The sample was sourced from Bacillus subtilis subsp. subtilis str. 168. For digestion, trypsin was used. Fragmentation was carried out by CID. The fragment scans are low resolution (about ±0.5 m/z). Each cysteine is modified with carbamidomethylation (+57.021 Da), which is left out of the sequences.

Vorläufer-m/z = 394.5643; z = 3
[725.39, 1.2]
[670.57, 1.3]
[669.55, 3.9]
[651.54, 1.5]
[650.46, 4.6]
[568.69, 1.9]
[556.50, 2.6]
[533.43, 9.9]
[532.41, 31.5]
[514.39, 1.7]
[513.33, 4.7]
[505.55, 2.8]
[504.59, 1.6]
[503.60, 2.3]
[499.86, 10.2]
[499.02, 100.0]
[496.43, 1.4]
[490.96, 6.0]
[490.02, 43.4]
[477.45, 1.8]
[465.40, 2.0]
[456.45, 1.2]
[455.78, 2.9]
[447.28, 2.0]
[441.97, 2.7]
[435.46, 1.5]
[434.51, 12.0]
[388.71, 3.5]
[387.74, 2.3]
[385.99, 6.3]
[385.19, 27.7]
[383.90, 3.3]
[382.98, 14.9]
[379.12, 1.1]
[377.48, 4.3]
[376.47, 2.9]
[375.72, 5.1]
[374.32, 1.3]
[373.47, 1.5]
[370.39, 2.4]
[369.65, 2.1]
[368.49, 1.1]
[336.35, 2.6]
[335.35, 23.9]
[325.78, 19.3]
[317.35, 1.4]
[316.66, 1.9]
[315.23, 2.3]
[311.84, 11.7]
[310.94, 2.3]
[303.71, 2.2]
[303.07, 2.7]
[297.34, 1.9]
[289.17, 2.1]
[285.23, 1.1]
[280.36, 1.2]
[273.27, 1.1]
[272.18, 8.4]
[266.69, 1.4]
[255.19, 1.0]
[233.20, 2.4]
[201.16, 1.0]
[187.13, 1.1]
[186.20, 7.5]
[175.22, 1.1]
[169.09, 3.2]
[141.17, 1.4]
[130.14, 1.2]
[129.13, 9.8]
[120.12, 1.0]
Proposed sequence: GKEVVHFIPR
Estimated confidence: high
Modifications: none; Chemical formula: C55H88N16O13; Monoisotopic mass: 1180.6717 Da; Mass error: -0.5 ppm; Intensity explained: 67%; Cleavages seen: 5 of 9; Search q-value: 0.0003; From protein: Bacilliredoxin BrxA (brxA, P54170)
Fragment annotation: 499.02 (y(8)++) | 490.02 (y(8)-H2O++) | 532.41 (y(4)) | 385.19 (y(3) or y(6)++) | 335.35 (y(5)++) | 325.78 (b(6)++) | 434.51 (y(7)++) | 533.43 (y(4) iso1) | 272.18 (y(2)) | 186.20 (b(2)) | 513.33 (b(5)) | 650.46 (b(6)) | 669.55 (y(5)) | 455.78 (b(8)++) | 315.23 (b(3)) | 651.54 (b(6) iso1) | 670.57 (y(5) iso1)